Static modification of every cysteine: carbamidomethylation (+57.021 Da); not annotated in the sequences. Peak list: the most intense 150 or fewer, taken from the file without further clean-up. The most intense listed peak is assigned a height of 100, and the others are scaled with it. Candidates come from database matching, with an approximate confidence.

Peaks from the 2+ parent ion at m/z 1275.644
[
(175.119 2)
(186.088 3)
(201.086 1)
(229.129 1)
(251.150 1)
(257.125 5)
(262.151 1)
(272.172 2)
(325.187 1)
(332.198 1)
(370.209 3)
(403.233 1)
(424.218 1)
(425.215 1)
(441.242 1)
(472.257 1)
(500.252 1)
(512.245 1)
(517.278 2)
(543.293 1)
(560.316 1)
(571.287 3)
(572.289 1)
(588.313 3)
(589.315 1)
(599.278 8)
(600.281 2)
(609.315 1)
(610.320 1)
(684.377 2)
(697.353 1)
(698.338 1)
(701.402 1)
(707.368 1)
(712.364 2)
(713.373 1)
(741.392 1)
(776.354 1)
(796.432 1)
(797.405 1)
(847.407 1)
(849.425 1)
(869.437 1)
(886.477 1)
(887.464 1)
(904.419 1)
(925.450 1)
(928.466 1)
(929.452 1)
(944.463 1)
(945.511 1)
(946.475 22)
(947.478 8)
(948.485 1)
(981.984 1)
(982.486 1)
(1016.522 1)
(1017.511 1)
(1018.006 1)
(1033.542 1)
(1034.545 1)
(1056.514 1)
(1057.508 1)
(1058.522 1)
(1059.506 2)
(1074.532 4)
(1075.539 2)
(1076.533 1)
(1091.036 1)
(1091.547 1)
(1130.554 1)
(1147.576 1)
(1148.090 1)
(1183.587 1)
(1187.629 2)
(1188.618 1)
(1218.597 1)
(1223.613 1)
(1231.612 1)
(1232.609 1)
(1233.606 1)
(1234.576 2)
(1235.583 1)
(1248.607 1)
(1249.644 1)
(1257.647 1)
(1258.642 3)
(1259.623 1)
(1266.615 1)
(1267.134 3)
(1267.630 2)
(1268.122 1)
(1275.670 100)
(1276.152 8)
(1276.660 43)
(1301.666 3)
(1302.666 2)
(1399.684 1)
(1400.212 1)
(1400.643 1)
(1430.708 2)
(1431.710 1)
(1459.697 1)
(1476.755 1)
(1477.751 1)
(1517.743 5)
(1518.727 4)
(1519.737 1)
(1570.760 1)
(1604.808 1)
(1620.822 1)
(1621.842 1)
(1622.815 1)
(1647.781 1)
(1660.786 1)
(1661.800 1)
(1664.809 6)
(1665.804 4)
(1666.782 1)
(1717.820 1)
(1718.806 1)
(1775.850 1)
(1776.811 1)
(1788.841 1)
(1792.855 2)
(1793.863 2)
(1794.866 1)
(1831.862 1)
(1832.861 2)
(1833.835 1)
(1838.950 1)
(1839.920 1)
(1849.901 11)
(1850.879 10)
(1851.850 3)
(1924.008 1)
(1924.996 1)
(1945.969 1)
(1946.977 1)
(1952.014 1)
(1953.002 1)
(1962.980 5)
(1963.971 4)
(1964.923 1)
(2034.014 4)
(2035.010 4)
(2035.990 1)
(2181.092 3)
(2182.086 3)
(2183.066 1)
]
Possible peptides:
  NAALFALGQFSENLQPHISSYSR - 99%
Modified residues: none; Formula: C114H172N32O35; Theoretical neutral mass: 2549.2663 Da; Observed mass: 2549.273 Da
Peak labels: 946.475 y8; 1849.901 y16; 947.478 y8 13C; 599.278 y5; 1664.809 y14; 257.125 b3; 1517.743 y13; 1962.980 y17; 1963.971 y17 13C; 1665.804 y14 13C; 1074.532 y9; 2035.010 y18 13C; 2034.014 y18; 588.313 b6; 1301.666 y11; 2182.086 y19 13C; 370.209 b4; 571.287 b6-NH3; 1267.134 p-NH3 2+; 2181.092 y19; 186.088 b2; 1267.630 p-NH3 2+ 13C; 175.119 y1; 712.364 y6; 1792.855 y15; 517.278 b5; 1793.863 y15 13C; 1832.861 y16-NH3; 1430.708 y12; 1187.629 y10; 600.281 y5 13C; 684.377 b7-NH3; 1302.666 y11 13C; 1075.539 y9 13C; 500.252 b5-NH3; 1033.542 b10; 512.245 y4; 701.402 b7; 1953.002 b18 13C; 1091.547 y19 2+ 13C; 1431.710 y12 13C; 849.425 y7; 1838.950 b17; 1017.511 y18 2+; 1268.122 p-NH3 2+ 13C2; 262.151 y2; 1476.755 b14; 929.452 y8-NH3; 948.485 y8 13C2; 1604.808 b15; 1775.850 y15-NH3; 1231.612 b12-H2O; 1952.014 b18; 1945.969 y17-NH3; 886.477 b9; 425.215 y3; 1266.615 p-H2O 2+; 1249.644 b12; 982.486 y17 2+ 13C; 925.450 y16 2+; 1091.036 y19 2+; 1477.751 b14 13C; 981.984 y17 2+; 1057.508 y9-NH3; 332.198 int(ALF); 1924.008 a18; 713.373 y6 13C; 1831.862 y16-H2O; 572.289 b6-NH3 13C; 1946.977 y17-NH3 13C; 1232.609 b12-H2O 13C; 1147.576 y20 2+; 1076.533 y9 13C2; 1016.522 b10-NH3; 741.392 b8-NH3; 589.315 b6 13C; 229.129 a3; 1034.545 b10 13C; 1018.006 y18 2+ 13C; 1647.781 y14-NH3; 1056.514 y9-H2O; 251.150 int(HI); 1924.996 a18 13C; 1794.866 y15 13C2; 403.233 int(AALF); 928.466 y8-H2O; 1233.606 b12-H2O 13C2

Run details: Taxon: Homo sapiens. Experimental condition: material: cells; extract: anti-Flag immunoprecipitation. The proteins underwent trypsin digestion. Instrument: Q Exactive HF (fragmentation by HCD).